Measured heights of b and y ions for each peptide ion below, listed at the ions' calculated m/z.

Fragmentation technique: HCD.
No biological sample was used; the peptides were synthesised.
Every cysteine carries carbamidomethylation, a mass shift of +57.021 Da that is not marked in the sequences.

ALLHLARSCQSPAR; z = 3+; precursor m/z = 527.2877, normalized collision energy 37
-----
[172.108,1] (y3++)
[175.119,20] (y1+)
[185.128,22] (b2+)
[246.156,1] (y2+)
[298.213,1] (b3+)
[343.209,7] (y3+)
[388.250,1] (b7++)
[403.185,1] (y7++)
[430.241,7] (y4+)
[435.271,4] (b4+)
[481.235,3] (y8++)
[511.782,1] (b9++)
[516.754,39] (y9++)
[558.299,6] (y5+)
[573.296,100] (y10++)
[575.811,1] (b10++)
[619.327,1] (b11++)
[641.825,80] (y11++)
[667.854,1] (b12++)
[698.367,44] (y12++)
[703.372,1] (b13++)
[718.330,2] (y6+)
[754.909,3] (y13++)
[805.362,7] (y7+)
[1150.615,1] (b10+)
-----

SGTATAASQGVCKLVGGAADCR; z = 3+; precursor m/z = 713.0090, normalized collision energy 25
-----
[145.061,1] (b2+)
[175.119,2] (y1+)
[246.108,14] (b3+)
[317.146,9] (b4+)
[335.150,17] (y2+)
[403.185,6] (y8++)
[418.193,8] (b5+)
[450.177,2] (y3+)
[489.230,7] (b6+)
[521.214,9] (y4+)
[523.774,3] (y10++)
[560.267,7] (b7+)
[592.251,2] (y5+)
[603.790,9] (y11++)
[610.290,25] (b13++)
[647.299,3] (b8+)
[649.272,18] (y6+)
[653.324,10] (y12++)
[666.832,23] (b14++)
[681.834,14] (y13++)
[706.294,100] (y7+)
[716.367,9] (b15++)
[744.877,4] (b16++)
[745.864,8] (y14++)
[775.358,5] (b9+)
[789.380,34] (y15++)
[805.362,28] (y8+)
[824.898,41] (y16++)
[860.417,41] (y17++)
[901.939,3] (b20++)
[910.941,50] (y18++)
[918.446,5] (y9+)
[931.448,6] (b11+)
[946.459,19] (y19++)
[1091.479,5] (b12+)
[1219.574,4] (b13+)
[1332.658,3] (b14+)
-----

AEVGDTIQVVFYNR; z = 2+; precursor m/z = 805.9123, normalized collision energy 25
-----
[175.119,7] (y1+)
[201.087,47] (b2+)
[289.162,17] (y2+)
[300.155,14] (b3+)
[357.177,5] (b4+)
[452.225,33] (y3+)
[472.204,11] (b5+)
[519.790,1] (y8++)
[573.251,16] (b6+)
[599.294,83] (y4+)
[656.338,2] (y11++)
[686.336,15] (b7+)
[698.362,67] (y5+)
[705.872,35] (y12++)
[770.394,1] (y13++)
[797.430,62] (y6+)
[814.394,13] (b8+)
[913.463,20] (b9+)
[925.489,100] (y7+)
[1012.531,13] (b10+)
[1038.573,36] (y8+)
[1139.621,22] (y9+)
[1159.599,4] (b11+)
[1254.648,14] (y10+)
[1311.669,47] (y11+)
[1410.738,11] (y12+)
-----

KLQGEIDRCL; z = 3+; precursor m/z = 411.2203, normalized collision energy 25
-----
[132.102,35] (y1+)
[242.186,11] (b2+)
[292.133,5] (y2+)
[338.676,13] (y5++)
[370.245,10] (b3+)
[427.266,12] (b4+)
[448.234,17] (y3+)
[470.764,5] (b8++)
[550.779,32] (b9++)
[556.309,72] (b5+)
[563.261,100] (y4+)
[676.345,33] (y5+)
-----

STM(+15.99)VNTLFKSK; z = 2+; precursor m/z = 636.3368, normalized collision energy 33
-----
[147.113,32] (y1+)
[189.087,35] (b2+)
[234.145,74] (y2+)
[336.122,46] (b3+)
[362.240,45] (y3+)
[419.245,3] (y7++)
[435.191,10] (b4+)
[468.779,4] (y8++)
[509.308,49] (y4+)
[542.297,53] (y9++)
[549.234,2] (b5+)
[592.821,22] (y10++)
[622.392,22] (y5+)
[650.281,3] (b6+)
[723.440,38] (y6+)
[763.365,2] (b7+)
[837.483,100] (y7+)
[936.551,69] (y8+)
[1083.587,23] (y9+)
-----

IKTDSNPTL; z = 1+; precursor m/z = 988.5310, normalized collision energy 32
-----
[242.186,19] (b2+)
[330.202,90] (y3+)
[343.234,20] (b3+)
[458.261,23] (b4+)
[545.293,24] (b5+)
[659.336,100] (b6+)
[857.436,25] (b8+)
[875.447,25] (y8+)
-----

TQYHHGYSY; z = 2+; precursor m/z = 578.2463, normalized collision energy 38
-----
[182.081,100] (y1+)
[230.114,73] (b2+)
[269.113,71] (y2+)
[362.662,9] (b6++)
[393.177,12] (b3+)
[432.177,5] (y3+)
[444.193,5] (b7++)
[530.236,20] (b4+)
[626.257,63] (y5+)
[667.295,13] (b5+)
[724.316,34] (b6+)
[763.316,21] (y6+)
[887.379,9] (b7+)
[926.379,28] (y7+)
-----

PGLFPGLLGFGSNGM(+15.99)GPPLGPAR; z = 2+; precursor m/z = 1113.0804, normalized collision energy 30
-----
[155.081,25] (b2+)
[175.119,14] (y1+)
[268.166,96] (b3+)
[343.209,7] (y3+)
[400.230,24] (y4+)
[415.234,43] (b4+)
[512.287,7] (b5+)
[569.308,10] (b6+)
[682.392,25] (b7+)
[707.420,17] (y7+)
[764.441,17] (y8+)
[795.476,23] (b8+)
[852.498,6] (b9+)
[905.967,100] (y19++)
[968.498,8] (y10+)
[979.501,23] (y20++)
[1169.573,8] (y12+)
[1226.595,25] (y13+)
[1373.663,18] (y14+)
[1430.685,52] (y15+)
[1543.769,24] (y16+)
[1810.927,40] (y19+)
-----

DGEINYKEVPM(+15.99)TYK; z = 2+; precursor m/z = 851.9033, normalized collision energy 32
-----
[147.113,15] (y1+)
[173.056,17] (b2+)
[302.098,100] (b3+)
[310.176,22] (y2+)
[411.224,16] (y3+)
[415.182,13] (b4+)
[506.263,5] (y8++)
[529.225,9] (b5+)
[558.259,3] (y4+)
[587.794,5] (y9++)
[644.816,10] (y10++)
[655.312,76] (y5+)
[692.289,13] (b6+)
[701.358,12] (y11++)
[754.380,16] (y6+)
[765.879,1] (y12++)
[794.390,9] (y13++)
[883.423,20] (y7+)
[949.426,22] (b8+)
[1011.518,23] (y8+)
[1048.495,33] (b9+)
[1174.581,15] (y9+)
[1288.624,13] (y10+)
[1292.583,1] (b11+)
[1393.630,2] (b12+)
[1401.708,1] (y11+)
-----